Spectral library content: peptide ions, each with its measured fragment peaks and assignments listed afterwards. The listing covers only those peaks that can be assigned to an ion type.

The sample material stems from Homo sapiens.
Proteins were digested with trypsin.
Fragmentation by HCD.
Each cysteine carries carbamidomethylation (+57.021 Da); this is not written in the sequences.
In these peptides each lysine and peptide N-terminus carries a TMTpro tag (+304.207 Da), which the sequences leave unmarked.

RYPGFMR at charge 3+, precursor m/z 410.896
[112.087]=233 imm. R-NH3
[120.081]=280 imm. F
[136.075]=604 imm. Y
[155.081]=95 internal PG
[158.092]=187 y(1)-NH3
[175.119]=754 y(1)
[231.162]=319 b(1)++
[289.133]=185 y(2)-NH3
[302.150]=132 internal PGF
[304.154]=171 y(5)++
[305.216]=49 tag ion
[306.159]=81 y(2)
[389.730]=122 b(4)++
[436.200]=38 y(3)-NH3
[453.227]=123 y(3)
[463.267]=95 b(5)++
[510.248]=448 y(4)
[590.274]=109 y(5)-NH3
[607.299]=999 y(5)
[607.354]=156 b(2)-NH3
[753.336]=53 y(6)-NH3
[770.361]=467 y(6)
Estimated confidence: 99%

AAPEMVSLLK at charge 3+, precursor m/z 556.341
[159.113]=11 internal VS-CO
[169.097]=33 internal AP
[173.128]=102 internal SL-CO
[187.108]=29 internal VS
[201.123]=26 internal SL
[203.121]=27 internal MV-CO
[227.102]=46 internal PE
[231.115]=12 internal MV
[282.706]=11 y(2)++
[300.137]=92 internal MVS-H2O
[305.216]=63 tag ion
[318.148]=18 internal MVS
[348.257]=17 a(1)
[358.145]=15 internal PEM
[376.254]=113 b(1)
[419.298]=24 a(2)
[447.291]=381 b(2)
[451.322]=518 y(1)
[544.344]=15 b(3)
[564.406]=468 y(2)
[645.391]=61 a(4)
[673.385]=999 b(4)
[677.490]=74 y(3)
[764.521]=139 y(4)
[776.429]=64 a(5)
[786.420]=20 b(5)-H2O
[804.426]=412 b(5)
[863.585]=13 y(5)
[903.496]=32 b(6)
[972.516]=143 b(7)-H2O
[990.523]=30 b(7)
Estimated confidence: 99%

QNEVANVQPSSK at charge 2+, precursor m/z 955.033
[305.216]=126 tag ion
[433.274]=247 b(1)
[451.321]=100 y(1)
[538.355]=174 y(2)
[547.316]=196 b(2)
[676.359]=432 b(3)
[722.436]=999 y(4)
[775.430]=296 b(4)
[833.480]=188 y(5)-NH3
[846.467]=132 b(5)
[850.498]=125 y(5)
[949.570]=87 y(6)
[960.514]=296 b(6)
[1059.575]=120 b(7)
[1187.645]=106 b(8)
Estimated confidence: 99%

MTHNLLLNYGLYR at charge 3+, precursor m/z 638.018
[110.071]=680 imm. H
[112.087]=17 imm. R-NH3
[136.075]=149 imm. Y
[158.092]=37 y(1)-NH3
[175.119]=143 y(1)
[200.139]=55 internal NL-CO
[228.134]=54 internal NL
[252.109]=44 internal HN
[278.113]=38 internal NY
[305.215]=30 tag ion
[321.155]=82 y(2)-NH3
[328.680]=74 b(3)-H2O++
[334.176]=23 internal YGL
[335.134]=44 internal NYG
[337.685]=482 b(3)++
[341.218]=34 internal NLL
[385.701]=26 b(4)-H2O++
[394.706]=999 b(4)++
[408.261]=23 a(1)
[436.256]=138 b(1)
[448.218]=36 internal LNYG
[451.248]=233 b(5)++
[491.259]=20 y(4)-NH3
[507.790]=33 b(6)++
[508.287]=97 y(4)
[509.304]=31 a(2)
[519.292]=86 b(2)-H2O
[537.303]=380 b(2)
[646.366]=38 a(3)
[654.324]=28 y(5)-NH3
[671.349]=105 y(5)
[674.362]=119 b(3)
[768.364]=59 y(6)-NH3
[785.392]=273 y(6)
[788.405]=38 b(4)
[881.450]=26 y(7)-NH3
[898.475]=403 y(7)
[1011.559]=281 y(8)
[1124.643]=116 y(9)
[1238.685]=95 y(10)
Estimated confidence: 99%

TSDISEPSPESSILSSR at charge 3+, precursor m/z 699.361
[157.097]=244 internal PS-CO
[167.081]=60 internal PS-H2O
[175.119]=218 y(1)
[185.092]=184 internal PS
[199.071]=63 internal SE-H2O
[199.107]=137 internal EP-CO
[217.082]=56 internal SE
[227.102]=182 internal EP
[305.215]=101 tag ion
[314.134]=82 internal SEP
[349.182]=94 y(3)
[406.263]=111 b(1)
[462.266]=136 y(4)
[479.253]=51 y(9)-H2O++
[488.258]=228 y(9)++
[493.295]=48 b(2)
[575.350]=90 y(5)
[608.322]=999 b(3)
[662.380]=141 y(6)
[693.414]=51 a(4)
[721.404]=261 b(4)
[749.413]=484 y(7)
[790.426]=290 b(5)-H2O
[808.437]=258 b(5)
[860.444]=69 y(8)-H2O
[878.455]=304 y(8)
[909.485]=117 a(6)
[919.470]=104 b(6)-H2O
[937.479]=317 b(6)
[958.490]=44 y(9)-NH3
[975.508]=595 y(9)
[1062.539]=192 y(10)
[1141.581]=76 y(11)-H2O
[1159.592]=530 y(11)
Estimated confidence: 99%